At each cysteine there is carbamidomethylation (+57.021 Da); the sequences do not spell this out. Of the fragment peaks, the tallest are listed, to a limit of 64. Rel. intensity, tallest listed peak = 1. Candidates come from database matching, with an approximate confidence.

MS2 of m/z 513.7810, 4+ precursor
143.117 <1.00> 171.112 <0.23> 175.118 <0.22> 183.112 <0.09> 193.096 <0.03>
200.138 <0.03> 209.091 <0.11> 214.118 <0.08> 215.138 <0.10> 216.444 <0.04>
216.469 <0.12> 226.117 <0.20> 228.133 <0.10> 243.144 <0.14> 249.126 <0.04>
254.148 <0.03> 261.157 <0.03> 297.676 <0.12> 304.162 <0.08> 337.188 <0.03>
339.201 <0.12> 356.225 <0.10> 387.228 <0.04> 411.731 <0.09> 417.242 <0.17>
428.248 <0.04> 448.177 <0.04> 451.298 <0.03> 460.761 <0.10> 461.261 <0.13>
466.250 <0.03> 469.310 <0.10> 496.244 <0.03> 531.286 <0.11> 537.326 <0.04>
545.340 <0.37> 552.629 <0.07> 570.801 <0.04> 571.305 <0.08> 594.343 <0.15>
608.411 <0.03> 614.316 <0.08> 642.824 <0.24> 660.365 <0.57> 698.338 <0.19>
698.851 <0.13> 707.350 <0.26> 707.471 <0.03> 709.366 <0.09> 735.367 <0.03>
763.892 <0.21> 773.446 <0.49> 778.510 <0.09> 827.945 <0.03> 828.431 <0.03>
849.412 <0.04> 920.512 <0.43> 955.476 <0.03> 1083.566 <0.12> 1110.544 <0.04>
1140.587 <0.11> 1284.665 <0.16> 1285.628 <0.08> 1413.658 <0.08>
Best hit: GLLNKIEGSGYFLDKIER
Confidence: good
Monoisotopic mass: 2051.1051 Da | Precursor error: -5.0 ppm | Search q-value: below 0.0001 | Residues the ladder does not order: G1-L2, L3-N4
Fragment ions: a2 143.117, b2 171.112, y1 175.118, internal LN-CO 200.138, internal LN 228.133, internal NK 243.144, internal FL 261.157, y2 304.162, internal LNK 356.225, y6++ 387.228, y3 417.242, internal KIEG 428.248, y7++ 460.761, internal LLNK 469.310, y4 545.340, y9++ 570.801, y10++ 614.316, y11++ 642.824, y5 660.365, y12-H2O++ 698.338, y12++ 707.350, y13++ 763.892, y6 773.446, y14++ 827.945, y7 920.512, y8 1083.566, y9 1140.587, y11 1284.665

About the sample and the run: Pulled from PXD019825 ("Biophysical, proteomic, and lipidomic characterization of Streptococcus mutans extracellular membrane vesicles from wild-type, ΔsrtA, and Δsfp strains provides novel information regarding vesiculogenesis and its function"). The sample is from Streptococcus mutans serotype C. Sample conditions: material: cytoplasmic membrane; medium: Terleckyj defined medium; genotype: srtA deletion. Protein digestion was performed with trypsin. The instrument in this experiment was Q Exactive HF.